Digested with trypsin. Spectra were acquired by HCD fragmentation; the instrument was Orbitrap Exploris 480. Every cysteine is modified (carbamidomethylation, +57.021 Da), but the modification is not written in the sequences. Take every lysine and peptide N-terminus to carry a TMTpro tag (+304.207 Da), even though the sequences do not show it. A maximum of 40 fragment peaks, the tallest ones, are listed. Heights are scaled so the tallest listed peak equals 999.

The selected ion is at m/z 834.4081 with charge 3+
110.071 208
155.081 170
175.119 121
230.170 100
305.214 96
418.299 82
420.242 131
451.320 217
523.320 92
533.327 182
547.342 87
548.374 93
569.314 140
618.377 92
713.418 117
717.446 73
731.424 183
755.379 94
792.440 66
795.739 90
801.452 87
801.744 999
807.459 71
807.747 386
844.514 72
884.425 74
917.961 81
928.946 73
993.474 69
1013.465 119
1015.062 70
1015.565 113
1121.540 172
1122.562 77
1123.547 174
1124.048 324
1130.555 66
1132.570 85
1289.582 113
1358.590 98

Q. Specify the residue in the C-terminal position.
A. Arginine (R).

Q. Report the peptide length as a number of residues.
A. Peptide length = 19 residues.

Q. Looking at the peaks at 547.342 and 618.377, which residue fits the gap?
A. Measured gap 71.035 versus residue mass 71.037: a match to alanine (A).

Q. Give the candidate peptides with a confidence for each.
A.
#1 LEAVTARS[Phospho]FEEEGEHLGSR [highly likely, 95%]

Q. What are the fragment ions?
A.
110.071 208 immonium H
155.081 170 ?
175.119 121 y1
230.170 100 ?
305.214 96 cleaved tag
418.299 82 b1
420.242 131 ?
451.320 217 ?
523.320 92 b7(2+)
533.327 182 ?
547.342 87 b2
548.374 93 ?
569.314 140 y5
618.377 92 b3
713.418 117 ?
717.446 73 b4
731.424 183 ?
755.379 94 y7
792.440 66 ?
795.739 90 ?
801.452 87 ?
801.744 999 parent-H3PO4(3+)
807.459 71 ?
807.747 386 ?
844.514 72 ?
884.425 74 y8
917.961 81 b14-H3PO4(2+)
928.946 73 y17-H3PO4(2+)
993.474 69 y18-H3PO4(2+)
1013.465 119 y9
1015.062 70 ?
1015.565 113 ?
1121.540 172 ?
1122.562 77 ?
1123.547 174 ?
1124.048 324 ?
1130.555 66 ?
1132.570 85 ?
1289.582 113 y11
1358.590 98 y12-H3PO4